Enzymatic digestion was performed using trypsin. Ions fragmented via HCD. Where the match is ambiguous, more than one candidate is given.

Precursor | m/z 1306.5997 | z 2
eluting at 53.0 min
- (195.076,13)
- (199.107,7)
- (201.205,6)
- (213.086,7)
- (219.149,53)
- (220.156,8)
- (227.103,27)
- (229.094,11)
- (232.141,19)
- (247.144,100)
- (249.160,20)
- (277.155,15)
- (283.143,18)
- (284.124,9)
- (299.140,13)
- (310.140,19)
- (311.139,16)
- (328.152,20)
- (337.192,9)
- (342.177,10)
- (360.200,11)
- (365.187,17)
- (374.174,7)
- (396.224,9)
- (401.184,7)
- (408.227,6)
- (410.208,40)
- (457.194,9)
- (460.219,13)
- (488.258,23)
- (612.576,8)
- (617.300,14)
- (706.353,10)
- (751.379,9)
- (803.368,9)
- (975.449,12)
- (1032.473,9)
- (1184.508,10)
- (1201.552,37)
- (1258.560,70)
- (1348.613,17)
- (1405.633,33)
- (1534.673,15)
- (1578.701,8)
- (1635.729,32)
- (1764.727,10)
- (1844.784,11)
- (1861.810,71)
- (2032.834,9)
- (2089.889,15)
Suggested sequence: VFYLGGNPETEFPETQE(cam)EQQGR
Confidence in the match: 0.60
Competing matches: VFYLGGNPETE(cam)FPETQEEQQGR, 0.20; VFYLGGNPETEFPE(cam)TQEEQQGR, 0.05
Same sequence; the site is what is uncertain.
Matched peaks, taking the likeliest candidate: b2 at 247.144; y15 at 1861.810; y10 at 1258.560; a2 at 219.149; b3 at 410.208; y11 at 1405.633; y13 at 1635.729; int PE at 227.103; y4 at 488.258; int PET at 328.152; int YL-CO at 249.160; int PET-H2O at 310.140; y2 at 232.141; int FY-CO at 283.143; int FY at 311.139; y18 at 2089.889; y12 at 1534.673; int YL at 277.155; y5 at 617.300; y15-NH3 at 1844.784; int GGN at 229.094; y3 at 360.200; int LGGN at 342.177; int PETE at 457.194; y8 at 1032.473; y6 at 803.368; b7 at 751.379; int EFP at 374.174; int PE-CO at 199.107